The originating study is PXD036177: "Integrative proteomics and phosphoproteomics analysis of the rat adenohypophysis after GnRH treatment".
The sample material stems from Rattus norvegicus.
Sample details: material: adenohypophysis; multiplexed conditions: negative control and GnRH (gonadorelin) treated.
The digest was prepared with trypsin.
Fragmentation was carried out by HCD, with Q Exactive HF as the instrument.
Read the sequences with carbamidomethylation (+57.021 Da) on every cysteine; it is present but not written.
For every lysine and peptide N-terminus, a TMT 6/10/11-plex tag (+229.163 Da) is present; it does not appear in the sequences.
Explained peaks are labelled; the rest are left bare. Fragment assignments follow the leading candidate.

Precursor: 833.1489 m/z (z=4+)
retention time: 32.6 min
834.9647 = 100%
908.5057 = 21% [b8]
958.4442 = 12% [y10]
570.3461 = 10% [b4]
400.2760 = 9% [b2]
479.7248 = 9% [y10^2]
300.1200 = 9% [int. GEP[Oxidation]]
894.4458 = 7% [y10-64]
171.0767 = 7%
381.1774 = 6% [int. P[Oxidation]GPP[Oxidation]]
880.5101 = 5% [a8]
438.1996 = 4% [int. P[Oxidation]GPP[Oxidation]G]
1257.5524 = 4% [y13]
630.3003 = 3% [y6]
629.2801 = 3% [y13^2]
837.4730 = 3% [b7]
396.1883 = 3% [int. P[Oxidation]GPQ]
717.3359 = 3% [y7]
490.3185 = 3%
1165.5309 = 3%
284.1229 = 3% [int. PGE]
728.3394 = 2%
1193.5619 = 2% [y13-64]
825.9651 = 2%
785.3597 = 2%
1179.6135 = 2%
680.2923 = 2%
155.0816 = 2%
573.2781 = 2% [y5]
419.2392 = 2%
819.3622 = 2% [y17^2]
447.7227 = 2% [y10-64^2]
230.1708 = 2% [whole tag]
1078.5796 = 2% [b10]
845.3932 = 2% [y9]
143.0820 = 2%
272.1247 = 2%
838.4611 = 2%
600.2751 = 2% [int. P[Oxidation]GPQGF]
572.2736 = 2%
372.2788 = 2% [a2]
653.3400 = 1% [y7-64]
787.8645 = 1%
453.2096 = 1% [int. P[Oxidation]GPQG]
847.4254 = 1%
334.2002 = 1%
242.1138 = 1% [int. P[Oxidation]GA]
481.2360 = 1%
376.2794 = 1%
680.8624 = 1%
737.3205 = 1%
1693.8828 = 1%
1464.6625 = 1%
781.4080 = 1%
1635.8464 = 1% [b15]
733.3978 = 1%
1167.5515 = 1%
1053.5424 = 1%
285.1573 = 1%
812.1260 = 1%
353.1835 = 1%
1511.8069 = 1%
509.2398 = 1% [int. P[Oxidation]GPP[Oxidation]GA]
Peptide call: GLP[Oxidation]GPP[Oxidation]GAP[Oxidation]GPQGFQGPPGEP[Oxidation]GEP[Oxidation]GASGPM[Oxidation]GPR, 30%; GLP[Oxidation]GPP[Oxidation]GAP[Oxidation]GPQGFQGPPGEP[Oxidation]GEP[Oxidation]GASGP[Oxidation]MGPR, 5%
These differ only in where the modification sits.
Neutral mass: 3328.566 Da